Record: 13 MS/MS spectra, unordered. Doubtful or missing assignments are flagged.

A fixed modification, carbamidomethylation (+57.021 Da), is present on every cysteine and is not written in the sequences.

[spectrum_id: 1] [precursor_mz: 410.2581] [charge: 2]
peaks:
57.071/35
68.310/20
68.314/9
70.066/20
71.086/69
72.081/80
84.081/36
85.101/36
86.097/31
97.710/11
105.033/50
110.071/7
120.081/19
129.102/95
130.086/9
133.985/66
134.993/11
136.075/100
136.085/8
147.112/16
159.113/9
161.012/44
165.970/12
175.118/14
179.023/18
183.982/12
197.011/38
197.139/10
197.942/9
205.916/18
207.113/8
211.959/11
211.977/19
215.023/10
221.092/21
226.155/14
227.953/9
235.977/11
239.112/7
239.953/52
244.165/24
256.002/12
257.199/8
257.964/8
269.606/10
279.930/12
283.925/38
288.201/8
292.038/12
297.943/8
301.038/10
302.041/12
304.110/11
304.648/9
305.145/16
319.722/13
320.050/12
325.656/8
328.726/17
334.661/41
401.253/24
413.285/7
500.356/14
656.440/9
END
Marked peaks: immonium P 70.066 | immonium V 72.081 | immonium K-NH3 84.081 | y1-H2O 129.102 | y1-NH3 130.086 | immonium Y 136.075 | y1 147.112 | b2 221.092 | y2-H2O 226.155 | y2 244.165 | y6++ 328.726 | precursor-H2O++ 401.253 | internal GVKK 413.285 | y4 500.356 | y6 656.440
Assignment: YGVKKPK
Certainty: high

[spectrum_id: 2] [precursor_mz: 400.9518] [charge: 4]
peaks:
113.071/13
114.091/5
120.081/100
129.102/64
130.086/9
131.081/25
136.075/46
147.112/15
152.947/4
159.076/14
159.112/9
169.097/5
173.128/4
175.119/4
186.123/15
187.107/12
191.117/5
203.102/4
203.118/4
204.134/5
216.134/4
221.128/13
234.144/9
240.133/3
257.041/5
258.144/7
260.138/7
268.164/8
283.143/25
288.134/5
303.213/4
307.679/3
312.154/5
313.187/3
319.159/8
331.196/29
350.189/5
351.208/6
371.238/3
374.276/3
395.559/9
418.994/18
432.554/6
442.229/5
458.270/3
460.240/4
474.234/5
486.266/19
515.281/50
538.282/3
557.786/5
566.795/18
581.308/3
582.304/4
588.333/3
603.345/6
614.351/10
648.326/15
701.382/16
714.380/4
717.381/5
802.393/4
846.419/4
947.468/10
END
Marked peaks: immonium F 120.081 | y1-H2O 129.102 | y1-NH3 130.086 | a2 131.081 | immonium Y 136.075 | y1 147.112 | b2 159.076 | internal GK 186.123 | y2-H2O 216.134 | y2 234.144 | internal EK-H2O 240.133 | internal EK 258.144 | b3-H2O 288.134 | y3-H2O 313.187 | y3 331.196 | y6-H2O++ 350.189 | y11+++ 432.554 | y4-H2O 442.229 | y4 460.240 | y8++ 474.234 | y9++ 538.282 | y10-H2O++ 557.786 | y10++ 566.795 | y5 588.333 | y11++ 648.326 | y6 717.381 | y7 846.419 | y8 947.468
Assignment: GTFYGKTEEKEPSK
Certainty: very high

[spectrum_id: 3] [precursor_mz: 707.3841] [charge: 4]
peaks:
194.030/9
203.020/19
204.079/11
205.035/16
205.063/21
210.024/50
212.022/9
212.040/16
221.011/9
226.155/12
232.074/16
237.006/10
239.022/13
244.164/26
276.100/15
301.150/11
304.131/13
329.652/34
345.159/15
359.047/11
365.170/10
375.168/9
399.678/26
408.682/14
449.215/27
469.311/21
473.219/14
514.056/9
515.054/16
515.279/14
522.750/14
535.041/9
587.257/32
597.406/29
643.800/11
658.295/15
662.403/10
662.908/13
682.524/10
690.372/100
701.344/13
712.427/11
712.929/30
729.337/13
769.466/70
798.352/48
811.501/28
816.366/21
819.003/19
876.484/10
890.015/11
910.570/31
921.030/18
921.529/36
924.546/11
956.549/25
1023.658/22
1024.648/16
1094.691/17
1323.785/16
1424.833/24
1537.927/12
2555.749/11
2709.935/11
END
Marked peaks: a2 204.079 | internal GM(+15.99) 205.063 | y2-H2O 226.155 | b2 232.074 | y2 244.164 | internal AGM(+15.99) 276.100 | internal TQA 301.150 | internal GM(+15.99)V 304.131 | b3 345.159 | internal VAGM(+15.99) 375.168 | y4 469.311 | b4 473.219 | b5 587.257 | y5 597.406 | b6 658.295 | y12++ 662.403 | y12++ iso1 662.908 | y6 712.427 | y13++ 712.929 | b7 729.337 | y14++ 769.466 | b8-H2O 798.352 | y7 811.501 | b8 816.366 | y15++ 819.003 | y8 910.570 | y17++ 921.030 | y17++ iso1 921.529 | y18-CH4SO++ 924.546 | y18++ 956.549 | y9 1023.658 | y10 1094.691 | y12 1323.785 | y13 1424.833 | y14 1537.927
Assignment: CALQNAASVAGM(+15.99)VLTTQAIVVDKPKPK
Certainty: very high

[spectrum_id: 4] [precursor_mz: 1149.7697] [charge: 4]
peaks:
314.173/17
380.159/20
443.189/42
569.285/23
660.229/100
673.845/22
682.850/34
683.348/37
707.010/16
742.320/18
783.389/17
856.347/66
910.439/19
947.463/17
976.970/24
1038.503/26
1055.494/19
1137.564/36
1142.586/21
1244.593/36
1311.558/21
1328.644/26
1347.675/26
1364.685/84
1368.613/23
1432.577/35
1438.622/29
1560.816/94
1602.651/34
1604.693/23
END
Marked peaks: -
Assignment: unidentified

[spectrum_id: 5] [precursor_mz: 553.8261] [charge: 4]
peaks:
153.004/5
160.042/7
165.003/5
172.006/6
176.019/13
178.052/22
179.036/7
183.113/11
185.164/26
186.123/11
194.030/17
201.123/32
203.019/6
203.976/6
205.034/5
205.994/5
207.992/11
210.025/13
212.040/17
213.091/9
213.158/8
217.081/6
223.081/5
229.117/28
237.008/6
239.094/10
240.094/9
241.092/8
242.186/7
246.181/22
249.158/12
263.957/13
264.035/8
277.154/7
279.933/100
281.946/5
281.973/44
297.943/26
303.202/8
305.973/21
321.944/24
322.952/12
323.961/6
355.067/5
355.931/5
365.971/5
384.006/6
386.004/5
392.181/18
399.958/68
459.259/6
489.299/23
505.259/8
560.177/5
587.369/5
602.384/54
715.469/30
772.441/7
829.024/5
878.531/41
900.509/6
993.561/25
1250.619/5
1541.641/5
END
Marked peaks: -
Assignment: unidentified

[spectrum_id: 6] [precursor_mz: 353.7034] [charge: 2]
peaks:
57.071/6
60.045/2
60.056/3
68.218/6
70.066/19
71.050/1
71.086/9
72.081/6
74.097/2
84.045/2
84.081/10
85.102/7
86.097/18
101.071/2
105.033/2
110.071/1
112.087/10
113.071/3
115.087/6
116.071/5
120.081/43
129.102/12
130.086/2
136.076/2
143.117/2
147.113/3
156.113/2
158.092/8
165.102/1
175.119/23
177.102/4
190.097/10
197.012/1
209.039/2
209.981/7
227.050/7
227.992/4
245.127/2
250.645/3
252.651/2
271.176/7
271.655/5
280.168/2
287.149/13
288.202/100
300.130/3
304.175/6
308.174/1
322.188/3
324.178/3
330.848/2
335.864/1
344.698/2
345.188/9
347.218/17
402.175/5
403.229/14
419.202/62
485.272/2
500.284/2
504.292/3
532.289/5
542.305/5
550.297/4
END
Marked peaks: -
Assignment: unidentified

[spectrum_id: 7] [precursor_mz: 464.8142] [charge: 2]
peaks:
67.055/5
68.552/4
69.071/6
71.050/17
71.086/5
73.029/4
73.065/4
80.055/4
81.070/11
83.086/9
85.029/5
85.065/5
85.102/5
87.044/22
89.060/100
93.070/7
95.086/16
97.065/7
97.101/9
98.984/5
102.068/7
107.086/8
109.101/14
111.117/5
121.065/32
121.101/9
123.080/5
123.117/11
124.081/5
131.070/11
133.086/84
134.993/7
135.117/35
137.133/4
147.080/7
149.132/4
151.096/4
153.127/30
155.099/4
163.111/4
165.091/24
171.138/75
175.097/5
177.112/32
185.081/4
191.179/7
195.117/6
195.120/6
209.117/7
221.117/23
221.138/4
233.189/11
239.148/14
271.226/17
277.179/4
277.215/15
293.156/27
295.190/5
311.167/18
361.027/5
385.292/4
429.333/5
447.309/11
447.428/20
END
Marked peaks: -
Assignment: NVLTKLIK
Certainty: very low

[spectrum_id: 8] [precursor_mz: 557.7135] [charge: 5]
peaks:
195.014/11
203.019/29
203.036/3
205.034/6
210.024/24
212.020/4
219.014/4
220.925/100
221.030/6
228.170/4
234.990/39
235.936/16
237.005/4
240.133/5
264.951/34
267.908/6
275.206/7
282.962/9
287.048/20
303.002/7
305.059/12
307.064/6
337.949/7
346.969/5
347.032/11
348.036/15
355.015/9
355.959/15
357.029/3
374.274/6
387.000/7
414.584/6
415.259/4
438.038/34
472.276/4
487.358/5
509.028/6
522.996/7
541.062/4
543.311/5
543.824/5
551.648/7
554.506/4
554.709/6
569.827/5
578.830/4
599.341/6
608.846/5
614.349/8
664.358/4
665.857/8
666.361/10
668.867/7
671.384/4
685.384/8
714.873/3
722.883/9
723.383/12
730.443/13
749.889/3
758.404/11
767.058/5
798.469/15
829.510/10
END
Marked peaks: -
Assignment: no reliable match

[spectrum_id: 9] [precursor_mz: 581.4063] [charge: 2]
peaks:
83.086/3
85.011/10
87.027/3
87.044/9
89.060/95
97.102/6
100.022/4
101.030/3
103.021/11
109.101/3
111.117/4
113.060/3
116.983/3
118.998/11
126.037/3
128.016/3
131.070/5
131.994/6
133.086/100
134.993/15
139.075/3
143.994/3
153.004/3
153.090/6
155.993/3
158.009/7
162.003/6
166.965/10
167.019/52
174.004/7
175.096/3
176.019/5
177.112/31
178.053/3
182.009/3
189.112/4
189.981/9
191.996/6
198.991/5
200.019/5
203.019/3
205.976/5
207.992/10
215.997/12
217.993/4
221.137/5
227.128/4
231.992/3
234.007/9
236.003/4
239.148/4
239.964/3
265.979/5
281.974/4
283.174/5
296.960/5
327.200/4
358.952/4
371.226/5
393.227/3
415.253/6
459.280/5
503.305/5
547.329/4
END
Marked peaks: -
Assignment: unknown

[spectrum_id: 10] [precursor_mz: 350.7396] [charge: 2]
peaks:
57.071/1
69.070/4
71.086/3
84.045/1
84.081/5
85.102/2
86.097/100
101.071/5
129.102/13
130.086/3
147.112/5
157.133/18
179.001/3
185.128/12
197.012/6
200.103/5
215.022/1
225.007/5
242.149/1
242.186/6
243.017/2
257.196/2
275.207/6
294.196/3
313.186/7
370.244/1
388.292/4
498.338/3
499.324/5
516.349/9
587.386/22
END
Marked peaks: immonium K-NH3 84.081 | immonium L/I 86.097 | y1-H2O 129.102 | y1-NH3 130.086 | y1 147.112 | a2 157.133 | b2 185.128 | internal IAG 242.149 | y2-H2O 257.196 | y2 275.207 | y6++ 294.196 | internal AIAG 313.186 | internal IAGK 370.244 | y5-NH3 499.324 | y5 516.349 | y6 587.386
Assignment: IAIAGKK
Certainty: low

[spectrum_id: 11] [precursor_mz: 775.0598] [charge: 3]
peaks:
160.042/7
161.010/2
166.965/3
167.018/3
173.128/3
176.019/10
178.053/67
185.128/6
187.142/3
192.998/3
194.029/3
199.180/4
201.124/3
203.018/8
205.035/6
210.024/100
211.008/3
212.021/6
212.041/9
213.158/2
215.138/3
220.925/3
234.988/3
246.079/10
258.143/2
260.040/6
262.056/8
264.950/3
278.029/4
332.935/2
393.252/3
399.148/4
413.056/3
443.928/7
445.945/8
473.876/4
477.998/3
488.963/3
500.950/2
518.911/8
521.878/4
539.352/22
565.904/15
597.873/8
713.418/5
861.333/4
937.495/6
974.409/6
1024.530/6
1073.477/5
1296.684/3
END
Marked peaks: y3++ 173.128 | y5 539.352 | b8 861.333 | y9 937.495 | b9 974.409 | y10 1024.530 | b10 1073.477
Assignment: MADDAELDLVILSPDADPPVVK
Certainty: moderate

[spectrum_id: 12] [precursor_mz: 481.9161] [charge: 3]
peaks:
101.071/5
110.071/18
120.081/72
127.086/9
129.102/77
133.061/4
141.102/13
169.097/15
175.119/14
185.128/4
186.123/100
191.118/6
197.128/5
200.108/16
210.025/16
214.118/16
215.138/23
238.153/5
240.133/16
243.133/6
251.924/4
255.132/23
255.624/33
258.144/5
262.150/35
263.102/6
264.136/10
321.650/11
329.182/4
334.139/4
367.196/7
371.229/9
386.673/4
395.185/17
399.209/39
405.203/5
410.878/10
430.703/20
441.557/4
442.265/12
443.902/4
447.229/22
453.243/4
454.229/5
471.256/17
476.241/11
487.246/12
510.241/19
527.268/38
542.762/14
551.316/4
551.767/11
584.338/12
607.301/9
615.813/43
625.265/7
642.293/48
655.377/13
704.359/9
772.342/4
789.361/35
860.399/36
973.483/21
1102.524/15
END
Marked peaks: -
Assignment: unknown

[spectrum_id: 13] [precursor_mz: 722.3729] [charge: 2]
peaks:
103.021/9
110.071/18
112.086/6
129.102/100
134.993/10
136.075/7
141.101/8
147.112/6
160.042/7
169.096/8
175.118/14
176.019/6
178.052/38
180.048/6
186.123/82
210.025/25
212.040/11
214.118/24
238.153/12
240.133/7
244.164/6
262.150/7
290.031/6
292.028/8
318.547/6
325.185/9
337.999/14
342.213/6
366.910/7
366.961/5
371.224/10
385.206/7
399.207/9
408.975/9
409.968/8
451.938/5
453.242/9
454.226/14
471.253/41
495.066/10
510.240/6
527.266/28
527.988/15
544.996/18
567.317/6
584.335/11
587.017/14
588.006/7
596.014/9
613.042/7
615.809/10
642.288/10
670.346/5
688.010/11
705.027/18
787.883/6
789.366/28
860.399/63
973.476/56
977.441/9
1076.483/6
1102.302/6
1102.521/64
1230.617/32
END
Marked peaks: -
Assignment: no confident match

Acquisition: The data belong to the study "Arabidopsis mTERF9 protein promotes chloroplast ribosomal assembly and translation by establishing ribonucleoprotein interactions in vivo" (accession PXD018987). The material is from Arabidopsis thaliana. Peptides were produced with trypsin as the protease. Instrument | Q Exactive.